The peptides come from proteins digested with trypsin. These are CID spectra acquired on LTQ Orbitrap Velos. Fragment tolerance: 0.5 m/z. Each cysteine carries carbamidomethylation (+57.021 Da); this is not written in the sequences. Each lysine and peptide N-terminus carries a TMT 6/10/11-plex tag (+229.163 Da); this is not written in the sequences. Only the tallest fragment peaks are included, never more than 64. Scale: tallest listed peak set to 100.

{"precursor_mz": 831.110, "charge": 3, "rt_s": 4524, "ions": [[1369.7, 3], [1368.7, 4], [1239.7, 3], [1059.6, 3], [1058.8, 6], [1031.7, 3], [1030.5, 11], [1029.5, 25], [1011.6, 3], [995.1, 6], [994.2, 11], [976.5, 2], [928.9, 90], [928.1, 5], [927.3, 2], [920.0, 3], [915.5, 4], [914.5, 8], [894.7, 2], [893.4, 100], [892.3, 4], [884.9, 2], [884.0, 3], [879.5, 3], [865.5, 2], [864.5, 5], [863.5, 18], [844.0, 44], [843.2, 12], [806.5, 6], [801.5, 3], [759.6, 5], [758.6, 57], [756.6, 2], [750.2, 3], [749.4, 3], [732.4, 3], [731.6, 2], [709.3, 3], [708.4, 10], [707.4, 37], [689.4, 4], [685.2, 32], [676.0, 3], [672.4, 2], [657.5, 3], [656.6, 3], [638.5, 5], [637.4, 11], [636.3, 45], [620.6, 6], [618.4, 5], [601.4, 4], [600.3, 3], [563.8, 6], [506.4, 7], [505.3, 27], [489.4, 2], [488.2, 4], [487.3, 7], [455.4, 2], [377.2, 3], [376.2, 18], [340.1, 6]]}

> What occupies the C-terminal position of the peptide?
The residue is lysine (K).

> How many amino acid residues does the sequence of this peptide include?
The peptide is 19 residues long.

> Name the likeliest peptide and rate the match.
ANGEAELDPLEFLGVAMEK, probability 99%

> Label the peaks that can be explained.
y1 376.2
y2 505.3
y3 636.3
y4 707.4
y5 806.5
y6 863.5
y7 976.5
b4 601.4
b5 672.4
b6 801.5
b7 914.5
b8 1029.5
b9++ 563.8
b10 1239.7
b11 1368.7
b11++ 685.2
b12++ 758.6
b14++ 843.2
b15++ 893.4
b16++ 928.9
b17++ 994.2
y2-H2O 487.3
y4-H2O 689.4
b8-H2O 1011.6
b12-H2O++ 749.4
y1 isotope 377.2
y2 isotope 506.4
y3 isotope 637.4
y4 isotope 708.4
y6 isotope 864.5
b7 isotope 915.5
b8 isotope 1030.5
b11 isotope 1369.7

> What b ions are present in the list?
b4, b5, b6, b7, b8, b9, b10, b11, b12, b14, b15, b16 and b17.

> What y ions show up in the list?
y1, y2, y3, y4, y5, y6 and y7.

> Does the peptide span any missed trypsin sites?
Missed sites: 0.

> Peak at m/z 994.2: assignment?
Peak at m/z 994.2, assigned b17++: the first 17 residues (ANGEAELDPLEFLGVAM), charge 2+.